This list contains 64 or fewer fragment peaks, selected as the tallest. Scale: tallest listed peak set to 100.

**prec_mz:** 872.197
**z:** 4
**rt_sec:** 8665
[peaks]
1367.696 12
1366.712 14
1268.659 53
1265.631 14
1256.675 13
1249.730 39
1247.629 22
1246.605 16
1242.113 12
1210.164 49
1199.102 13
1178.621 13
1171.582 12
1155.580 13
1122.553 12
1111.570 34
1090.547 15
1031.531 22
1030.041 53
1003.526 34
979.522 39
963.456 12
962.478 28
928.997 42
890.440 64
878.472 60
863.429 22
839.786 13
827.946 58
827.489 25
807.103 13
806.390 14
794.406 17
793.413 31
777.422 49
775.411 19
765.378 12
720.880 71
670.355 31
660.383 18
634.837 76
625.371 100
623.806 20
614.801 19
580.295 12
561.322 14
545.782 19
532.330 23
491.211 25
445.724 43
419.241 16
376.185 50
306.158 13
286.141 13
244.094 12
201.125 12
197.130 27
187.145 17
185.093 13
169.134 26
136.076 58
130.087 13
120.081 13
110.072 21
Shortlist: {"PAHLLQDDISSSYTTTTTITAPPSRVLQN(+0.98)GGDK": "99%"}
Modifications: deamidation on N29 | Molecular formula: C149H241N41O55 | Monoisotopic mass: 3484.7322 Da | Intensity explained: 63% | Cleavages seen: 20 of 32 | Protein's organism: Homo sapiens | Order not shown by the fragments: P1-H3, P22-Q28, G30-K33
Annotated peaks: 634.837 [y12^2+], 720.880 [y14^2+], 890.440 [b8], 878.472 [y17^2+], 136.076 [immonium Y], 827.946 [y16^2+], 1030.041 [y20^2+], 1268.659 [y12], 376.185 [y4], 777.422 [y15^2+], 445.724 [b8^2+], 928.997 [y18^2+], 979.522 [y19^2+], 1003.526 [b9], 1111.570 [y21^2+], 670.355 [y13^2+], 491.211 [y5], 532.330 [b5], 110.072 [immonium H], 623.806 [b12-18^2+], 775.411 [b7], 545.782 [b10^2+], 660.383 [b6], 419.241 [b4], 1246.605 [b12-18], 1090.547 [b10], 806.390 [b15-18^2+], 306.158 [b3], 130.087 [y1-17], 185.093 [int(PS)], 580.295 [b11-18^2+], 1242.113 [y24^2+], 201.125 [int(IS)], 244.094 [int(QD)]

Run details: The specimen is from Homo sapiens. Recorded for this sample: method: Q Exactive, LC-MS/MS. Digestion protease: trypsin. Method used for fragmentation: HCD.